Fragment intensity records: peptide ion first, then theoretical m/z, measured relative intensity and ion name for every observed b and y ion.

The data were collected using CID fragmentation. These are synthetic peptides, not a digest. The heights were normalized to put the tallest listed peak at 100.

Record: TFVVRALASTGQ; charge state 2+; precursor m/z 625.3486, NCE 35
moz=204.10 int=11 id=y2 | moz=249.12 int=5 id=b2 |
moz=305.15 int=11 id=y3 | moz=348.19 int=5 id=b3 |
moz=392.18 int=42 id=y4 | moz=402.22 int=2 id=y8++ |
moz=447.26 int=2 id=b4 | moz=463.21 int=45 id=y5 |
moz=501.29 int=3 id=y10++ | moz=523.80 int=2 id=b10++ |
moz=552.31 int=14 id=b11++ | moz=574.82 int=1 id=y11++ |
moz=576.30 int=7 id=y6 | moz=603.36 int=16 id=b5 |
moz=647.34 int=7 id=y7 | moz=674.40 int=7 id=b6 |
moz=787.48 int=75 id=b7 | moz=803.44 int=8 id=y8 |
moz=858.52 int=100 id=b8 | moz=902.51 int=8 id=y9 |
moz=945.55 int=25 id=b9 | moz=1001.57 int=9 id=y10 |
moz=1046.60 int=28 id=b10 | moz=1103.62 int=35 id=b11

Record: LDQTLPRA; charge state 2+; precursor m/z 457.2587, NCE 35
moz=229.12 int=9 id=b2 | moz=246.16 int=5 id=y2 |
moz=343.21 int=100 id=y3 | moz=357.18 int=18 id=b3 |
moz=400.72 int=7 id=y7++ | moz=412.73 int=27 id=b7++ |
moz=557.34 int=32 id=y5 | moz=571.31 int=26 id=b5 |
moz=668.36 int=4 id=b6 | moz=685.40 int=12 id=y6 |
moz=800.43 int=4 id=y7

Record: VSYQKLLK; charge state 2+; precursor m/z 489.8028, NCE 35
moz=147.11 int=6 id=y1 | moz=187.11 int=8 id=b2 |
moz=251.19 int=1 id=y4++ | moz=260.20 int=8 id=y2 |
moz=373.28 int=8 id=y3 | moz=396.75 int=60 id=y6++ |
moz=440.27 int=100 id=y7++ | moz=478.23 int=4 id=b4 |
moz=501.38 int=10 id=y4 | moz=606.32 int=3 id=b5 |
moz=629.43 int=17 id=y5 | moz=719.41 int=11 id=b6 |
moz=792.50 int=38 id=y6 | moz=832.49 int=26 id=b7 |
moz=879.53 int=18 id=y7

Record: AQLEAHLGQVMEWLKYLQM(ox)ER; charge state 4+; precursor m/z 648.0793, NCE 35
moz=200.10 int=14 id=b2 | moz=693.02 int=14 id=y16+++ |
moz=706.36 int=14 id=y10++ | moz=716.70 int=14 id=y17+++ |
moz=759.71 int=100 id=y18+++ | moz=771.88 int=29 id=y11++ |
moz=821.41 int=14 id=y12++ | moz=913.95 int=21 id=y14++ |
moz=970.49 int=7 id=y15++

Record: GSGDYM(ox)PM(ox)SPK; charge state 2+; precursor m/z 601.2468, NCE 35
moz=244.17 int=6 id=y2 | moz=317.11 int=6 id=b4 |
moz=331.20 int=8 id=y3 | moz=443.20 int=6 id=y7++ |
moz=478.23 int=4 id=y4 | moz=480.17 int=12 id=b5 |
moz=500.71 int=5 id=y8++ | moz=529.22 int=25 id=y9++ |
moz=572.74 int=7 id=y10++ | moz=575.29 int=100 id=y5 |
moz=627.21 int=22 id=b6 | moz=722.32 int=23 id=y6 |
moz=724.26 int=1 id=b7 | moz=871.30 int=4 id=b8 |
moz=885.38 int=14 id=y7 | moz=958.33 int=5 id=b9 |
moz=1000.41 int=2 id=y8 | moz=1055.38 int=1 id=b10 |
moz=1057.43 int=2 id=y9

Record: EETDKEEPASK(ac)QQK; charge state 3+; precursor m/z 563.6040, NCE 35
moz=259.09 int=2 id=b2 | moz=275.17 int=3 id=y2 |
moz=287.17 int=1 id=y4++ | moz=330.69 int=15 id=y5++ |
moz=403.23 int=8 id=y3 | moz=414.73 int=100 id=y7++ |
moz=431.18 int=1 id=b7++ | moz=479.25 int=3 id=y8++ |
moz=479.70 int=2 id=b8++ | moz=515.22 int=6 id=b9++ |
moz=543.77 int=2 id=y9++ | moz=573.34 int=11 id=y4 |
moz=603.26 int=1 id=b5 | moz=607.82 int=4 id=y10++ |
moz=643.79 int=6 id=b11++ | moz=660.37 int=48 id=y5 |
moz=665.34 int=6 id=y11++ | moz=715.86 int=13 id=y12++ |
moz=731.40 int=9 id=y6 | moz=732.30 int=2 id=b6 |
moz=771.85 int=3 id=b13++ | moz=828.46 int=16 id=y7 |
moz=861.35 int=5 id=b7